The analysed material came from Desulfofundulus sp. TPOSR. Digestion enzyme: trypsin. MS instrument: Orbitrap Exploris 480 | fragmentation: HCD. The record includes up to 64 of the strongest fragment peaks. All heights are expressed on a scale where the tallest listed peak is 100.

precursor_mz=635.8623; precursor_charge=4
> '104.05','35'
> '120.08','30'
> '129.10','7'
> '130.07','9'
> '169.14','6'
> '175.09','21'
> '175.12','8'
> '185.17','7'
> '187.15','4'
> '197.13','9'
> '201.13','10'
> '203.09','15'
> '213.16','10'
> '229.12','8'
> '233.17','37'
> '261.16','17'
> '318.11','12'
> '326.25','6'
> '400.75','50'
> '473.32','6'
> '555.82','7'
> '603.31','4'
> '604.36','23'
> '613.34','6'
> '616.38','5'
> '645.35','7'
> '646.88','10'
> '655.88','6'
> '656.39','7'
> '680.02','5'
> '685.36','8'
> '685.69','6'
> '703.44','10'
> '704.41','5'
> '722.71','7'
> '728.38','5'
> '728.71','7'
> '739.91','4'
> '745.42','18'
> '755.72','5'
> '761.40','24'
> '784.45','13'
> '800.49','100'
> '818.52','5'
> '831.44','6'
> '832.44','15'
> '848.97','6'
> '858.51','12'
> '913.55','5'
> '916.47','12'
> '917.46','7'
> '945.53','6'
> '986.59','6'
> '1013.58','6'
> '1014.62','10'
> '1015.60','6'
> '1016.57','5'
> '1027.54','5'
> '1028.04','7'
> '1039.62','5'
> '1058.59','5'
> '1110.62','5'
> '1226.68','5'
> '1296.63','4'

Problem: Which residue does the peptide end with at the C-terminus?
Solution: The residue is arginine (R).

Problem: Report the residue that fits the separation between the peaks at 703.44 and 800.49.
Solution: gap=97.05; residue=proline (P); residue mass=97.05

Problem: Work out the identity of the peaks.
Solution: 175.12 -> y1 +R, 473.32 -> y4 +AKV, 604.36 -> y5 +M, 703.44 -> y6 +V, 800.49 -> y7 +P, 400.75 -> y7^2, 1014.62 -> y9 +TI, 203.09 -> b2 +MA, 318.11 -> b3 +D, 728.38 -> b7, 1110.62 -> b10 +LRI, 555.82 -> b10^2, 175.09 -> a2, 169.14 -> internal-PV-28, 185.17 -> internal-VI-28, 197.13 -> internal-PV, 201.13 -> internal-TV, 213.16 -> internal-VI, 326.25 -> internal-VIL, 104.05 -> imm(M)

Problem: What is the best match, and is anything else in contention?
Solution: MADPTVILRIMDAVTIPVMAKVR, probability 0.99

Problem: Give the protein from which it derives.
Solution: Pyridoxal 5'-phosphate synthase subunit PdxS (pdxS, A0A6N7IUA0, Desulfofundulus thermobenzoicus), residues 61 to 83 (other genes whose proteins hold it: 1).

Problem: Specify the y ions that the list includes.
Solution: y1, y4, y5, y6, y7 and y9.